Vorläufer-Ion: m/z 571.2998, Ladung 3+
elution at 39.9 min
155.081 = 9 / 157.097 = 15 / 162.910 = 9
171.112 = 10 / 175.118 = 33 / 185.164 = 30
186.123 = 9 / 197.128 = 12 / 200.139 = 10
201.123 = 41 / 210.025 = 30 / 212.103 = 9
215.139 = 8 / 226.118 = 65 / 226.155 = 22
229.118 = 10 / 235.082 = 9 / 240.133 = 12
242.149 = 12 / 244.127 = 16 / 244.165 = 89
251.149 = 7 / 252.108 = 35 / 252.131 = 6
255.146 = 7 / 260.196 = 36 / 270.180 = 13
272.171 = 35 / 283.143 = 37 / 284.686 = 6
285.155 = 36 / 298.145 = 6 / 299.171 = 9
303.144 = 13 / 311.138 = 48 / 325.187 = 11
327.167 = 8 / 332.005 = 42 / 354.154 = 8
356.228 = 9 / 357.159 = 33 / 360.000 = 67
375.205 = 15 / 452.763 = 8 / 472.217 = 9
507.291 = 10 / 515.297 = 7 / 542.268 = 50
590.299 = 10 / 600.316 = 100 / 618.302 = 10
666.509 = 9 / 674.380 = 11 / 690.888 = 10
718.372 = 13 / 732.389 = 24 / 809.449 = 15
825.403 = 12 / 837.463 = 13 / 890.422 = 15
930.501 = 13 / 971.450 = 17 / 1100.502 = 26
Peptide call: GVIVDKEFSHPQMPK
Confidence in the match: secure, 99%
Mods: none
Theoretical neutral mass: 1710.8763 Da
Error: +0.7 ppm
Intensity explained: 19%
Backbone bonds with an ion: 5 of 14
Neutral mass: 1710.878 Da
Order not fixed by the main ion series: G1-V2, V4-H10, P11-Q12, P14-K15
Fragment annotation:
  157.097 b2
  226.155 y2-H2O
  244.165 y2
  270.180 b3
  375.205 y3
  600.316 y5

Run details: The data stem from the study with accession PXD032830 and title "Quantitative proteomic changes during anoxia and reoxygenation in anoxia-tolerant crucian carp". Sample conditions: organism: Carassius carassius. Digest: trypsin. Mass spectrometer: Q Exactive.